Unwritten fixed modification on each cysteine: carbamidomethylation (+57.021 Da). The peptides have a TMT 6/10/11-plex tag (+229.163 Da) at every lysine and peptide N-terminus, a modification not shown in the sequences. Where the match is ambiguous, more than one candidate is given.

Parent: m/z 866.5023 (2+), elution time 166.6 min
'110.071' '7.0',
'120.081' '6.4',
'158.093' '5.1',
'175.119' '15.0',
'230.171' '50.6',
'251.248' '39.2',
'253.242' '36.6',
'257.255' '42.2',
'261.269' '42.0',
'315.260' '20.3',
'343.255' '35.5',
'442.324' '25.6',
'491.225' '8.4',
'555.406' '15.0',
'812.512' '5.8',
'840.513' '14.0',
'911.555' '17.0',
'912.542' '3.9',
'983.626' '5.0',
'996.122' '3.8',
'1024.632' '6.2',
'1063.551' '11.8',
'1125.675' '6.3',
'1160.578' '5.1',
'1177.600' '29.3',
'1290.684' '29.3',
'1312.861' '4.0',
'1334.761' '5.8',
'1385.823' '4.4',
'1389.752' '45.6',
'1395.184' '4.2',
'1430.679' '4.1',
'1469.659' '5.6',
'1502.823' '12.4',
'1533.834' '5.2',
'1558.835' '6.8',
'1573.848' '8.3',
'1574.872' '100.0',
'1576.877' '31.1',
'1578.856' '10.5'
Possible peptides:
1. LVINGNAITVFGER (99%)
PTMs: only the fixed ones; Calculated mass: 1730.9882 Da; Backbone bonds with an ion: 9 of 13; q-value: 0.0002; Residues the ladder does not order: G5-N6, V10-E13
What each peak is: 120.081 F immonium; 158.093 y1-NH3; 175.119 y1; 230.171 whole tag; 315.260 a1; 343.255 b1; 442.324 b2; 491.225 y4-NH3; 555.406 b3; 840.513 b6; 911.555 b7; 1024.632 b8; 1063.551 y10; 1125.675 b9; 1160.578 y11-NH3; 1177.600 y11; 1290.684 y12; 1389.752 y13

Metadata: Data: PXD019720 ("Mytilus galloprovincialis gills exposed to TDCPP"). Sample: Mytilus galloprovincialis. The sample: run type: fraction series; material: gills; mixed conditions: control, solvent control (acetone) and TDCPP 10 µg/L at 7 and 28 days; extract: high pH reversed-phase peptide fraction; fraction: fraction 7. Peptides were generated by digestion with trypsin. The peptides were measured on LTQ Orbitrap Elite.